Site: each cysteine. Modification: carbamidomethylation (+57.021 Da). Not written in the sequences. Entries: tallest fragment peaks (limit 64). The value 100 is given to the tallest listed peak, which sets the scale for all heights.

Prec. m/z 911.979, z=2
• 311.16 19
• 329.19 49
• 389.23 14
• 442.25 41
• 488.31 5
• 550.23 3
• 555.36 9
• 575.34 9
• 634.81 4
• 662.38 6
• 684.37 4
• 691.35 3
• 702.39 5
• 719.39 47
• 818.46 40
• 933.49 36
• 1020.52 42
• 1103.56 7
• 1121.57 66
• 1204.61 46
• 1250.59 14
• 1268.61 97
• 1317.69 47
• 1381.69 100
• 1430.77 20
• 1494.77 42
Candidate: NTLLIM[Oxidation]TSN[Deamidated]VGSSVIEK
Probability: 99%
Runners-up: nothing close
Modified residues: oxidation on M6 and deamidation on N9 | Chemical formula: C77H135N19O29S | Share of listed intensity explained: 83% | Bond coverage: 11 of 16 | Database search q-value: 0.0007 | Stretches of unproven order: N1-L3, V14-K17
Interpreted peaks: 488.31 [y4]; 575.34 [y5]; 634.81 [y12 2+]; 662.38 [y6]; 684.37 [b6-H2O]; 691.35 [y13 2+]; 702.39 [b6]; 719.39 [y7]; 818.46 [y8]; 933.49 [y9]; 1020.52 [y10]; 1103.56 [y11-H2O]; 1121.57 [y11]; 1204.61 [y12-CH4SO]; 1250.59 [y12-H2O]; 1268.61 [y12]; 1317.69 [y13-CH4SO]; 1381.69 [y13]; 1430.77 [y14-CH4SO]; 1494.77 [y14]

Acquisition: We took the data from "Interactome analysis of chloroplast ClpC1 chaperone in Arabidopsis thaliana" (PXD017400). Sample species: Arabidopsis thaliana. Strep-Tactin XT affinity purification, SDS-PAGE, 6 gel slices per lane, in-gel trypsin digestion, nanoLC C18 100 min gradient, Q Exactive data-dependent MS/MS. Sample conditions: material: rosette leaf, StrepTactin affinity eluate. Proteolysis was carried out with trypsin. MS used: Q Exactive.